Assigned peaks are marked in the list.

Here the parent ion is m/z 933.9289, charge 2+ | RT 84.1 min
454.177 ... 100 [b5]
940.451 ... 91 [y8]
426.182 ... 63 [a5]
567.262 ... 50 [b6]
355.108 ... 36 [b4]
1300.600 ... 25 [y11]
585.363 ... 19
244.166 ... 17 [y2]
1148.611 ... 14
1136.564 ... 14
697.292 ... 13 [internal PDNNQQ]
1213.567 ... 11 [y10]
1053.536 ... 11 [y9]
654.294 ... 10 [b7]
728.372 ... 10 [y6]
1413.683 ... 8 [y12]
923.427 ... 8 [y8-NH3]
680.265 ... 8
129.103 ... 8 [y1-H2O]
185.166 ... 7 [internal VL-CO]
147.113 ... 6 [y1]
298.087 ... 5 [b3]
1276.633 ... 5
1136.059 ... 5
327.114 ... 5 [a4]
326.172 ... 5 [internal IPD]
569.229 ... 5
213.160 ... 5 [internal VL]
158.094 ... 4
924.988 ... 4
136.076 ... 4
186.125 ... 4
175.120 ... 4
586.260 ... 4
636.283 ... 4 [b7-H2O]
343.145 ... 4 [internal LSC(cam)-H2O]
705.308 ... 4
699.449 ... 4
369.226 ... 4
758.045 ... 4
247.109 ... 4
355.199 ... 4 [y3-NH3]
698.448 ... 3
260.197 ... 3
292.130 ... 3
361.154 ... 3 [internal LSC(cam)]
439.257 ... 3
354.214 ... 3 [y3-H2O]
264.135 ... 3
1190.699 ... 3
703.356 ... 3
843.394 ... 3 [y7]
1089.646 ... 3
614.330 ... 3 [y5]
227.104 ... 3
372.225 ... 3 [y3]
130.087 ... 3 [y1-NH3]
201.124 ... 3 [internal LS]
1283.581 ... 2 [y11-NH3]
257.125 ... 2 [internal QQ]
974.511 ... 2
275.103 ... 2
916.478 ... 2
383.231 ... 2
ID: C(pyrocam)PGGVLSC(cam)IPDNNQQPK
Match confidence: favoured, 70%

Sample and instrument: This sample is of Homo sapiens origin. Recorded for this sample: strain: A375 melanoma cell line; material: cells; extract: streptavidin enrichment of biotinylated proteins. Cleavage enzyme: trypsin. MS instrument: Q Exactive | fragmentation: HCD.